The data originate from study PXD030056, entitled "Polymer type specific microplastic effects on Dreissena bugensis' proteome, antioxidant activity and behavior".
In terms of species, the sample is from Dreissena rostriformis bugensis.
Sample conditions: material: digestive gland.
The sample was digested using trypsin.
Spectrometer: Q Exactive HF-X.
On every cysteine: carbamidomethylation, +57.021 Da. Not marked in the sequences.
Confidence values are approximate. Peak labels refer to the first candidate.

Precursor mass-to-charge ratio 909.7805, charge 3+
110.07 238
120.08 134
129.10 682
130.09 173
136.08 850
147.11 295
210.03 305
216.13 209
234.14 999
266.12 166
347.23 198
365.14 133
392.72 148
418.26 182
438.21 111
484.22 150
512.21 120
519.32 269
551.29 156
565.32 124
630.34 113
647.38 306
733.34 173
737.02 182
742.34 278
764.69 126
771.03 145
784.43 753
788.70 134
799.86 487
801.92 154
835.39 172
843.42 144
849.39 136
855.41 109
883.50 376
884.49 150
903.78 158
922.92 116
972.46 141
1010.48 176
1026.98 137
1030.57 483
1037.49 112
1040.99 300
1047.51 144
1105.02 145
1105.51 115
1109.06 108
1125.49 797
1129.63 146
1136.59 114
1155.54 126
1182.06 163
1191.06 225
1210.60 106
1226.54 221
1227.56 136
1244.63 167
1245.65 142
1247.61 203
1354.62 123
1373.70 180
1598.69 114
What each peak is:
147.11: y1 +K
234.14: y2 +S
347.23: y3 +I
418.26: y4 +A
519.32: y5 +T
647.38: y6 +Q
784.43: y7 +H
392.72: y7^2+
883.50: y8 +V
1030.57: y9 +F
1129.63: y10 +V
565.32: y10^2+
1373.70: y12 +ED
801.92: y14^2+ +TK
1210.60: y21^2+
365.14: b4
512.21: b5 +F
1010.48: b9
1125.49: b10 +D
1226.54: b11 +T
1354.62: b12 +K
742.34: b13^2+ +E
1598.69: b14 +D
799.86: b14^2+
849.39: b15^2+ +V
922.92: b16^2+ +F
972.46: b17^2+ +V
1040.99: b18^2+ +H
1105.02: b19^2+ +Q
1155.54: b20^2+ +T
1191.06: b21^2+ +A
1247.61: b22^2+ +I
129.10: y1-H2O
130.09: y1-NH3
216.13: y2-H2O
630.34: y6-NH3
733.34: b13-H2O^2+
1182.06: b21-H2O^2+
484.22: a5
903.78: parent-H2O^3+
266.12: int HQ
438.21: int HQTA
110.07: imm(H)
120.08: imm(F)
136.08: imm(Y)
Rank 1: SGYGFINRDDTKEDVFVHQTAISK (confidence 99%)
Molecular formula: C120H183N33O40 | Theoretical neutral mass: 2726.3300 Da | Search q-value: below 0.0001 | Neutral mass: 2726.320 Da | Order taken from the database: S1-Y3, I6-D9